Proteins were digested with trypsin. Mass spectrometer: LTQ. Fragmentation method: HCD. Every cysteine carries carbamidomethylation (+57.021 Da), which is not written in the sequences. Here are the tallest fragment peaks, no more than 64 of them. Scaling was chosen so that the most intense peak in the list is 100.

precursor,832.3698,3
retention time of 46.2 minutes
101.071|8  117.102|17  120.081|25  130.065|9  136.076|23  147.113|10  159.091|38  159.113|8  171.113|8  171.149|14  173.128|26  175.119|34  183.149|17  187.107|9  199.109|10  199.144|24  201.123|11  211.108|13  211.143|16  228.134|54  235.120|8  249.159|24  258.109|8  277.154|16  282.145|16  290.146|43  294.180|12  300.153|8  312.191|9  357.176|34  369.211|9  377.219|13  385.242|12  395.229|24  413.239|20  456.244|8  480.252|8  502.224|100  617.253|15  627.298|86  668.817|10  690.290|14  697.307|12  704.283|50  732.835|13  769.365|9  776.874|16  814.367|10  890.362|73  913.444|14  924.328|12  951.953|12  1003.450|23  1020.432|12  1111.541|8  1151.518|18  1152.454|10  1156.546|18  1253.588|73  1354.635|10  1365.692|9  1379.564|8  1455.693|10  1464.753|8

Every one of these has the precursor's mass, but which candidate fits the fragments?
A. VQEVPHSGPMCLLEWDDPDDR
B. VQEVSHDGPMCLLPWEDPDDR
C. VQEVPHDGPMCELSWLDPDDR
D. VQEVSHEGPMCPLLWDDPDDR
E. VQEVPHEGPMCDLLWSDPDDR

Answer: E (VQEVPHEGPMCDLLWSDPDDR). Series b and y, matched ions: 8 for A, 8 for B, 11 for C, 9 for D and 13 for E.

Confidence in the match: firm
Labelled peaks: y1 = 175.119, y2 = 290.146, y4 = 502.224, y5 = 617.253, y6 = 704.283, y7 = 890.362, y8 = 1003.450, y17++ = 1020.432, b2 = 228.134, b3 = 357.176, b4 = 456.244, b12 = 1379.564, b12++ = 690.290, b2-NH3 = 211.108, Q immonium = 101.071, W immonium = 159.091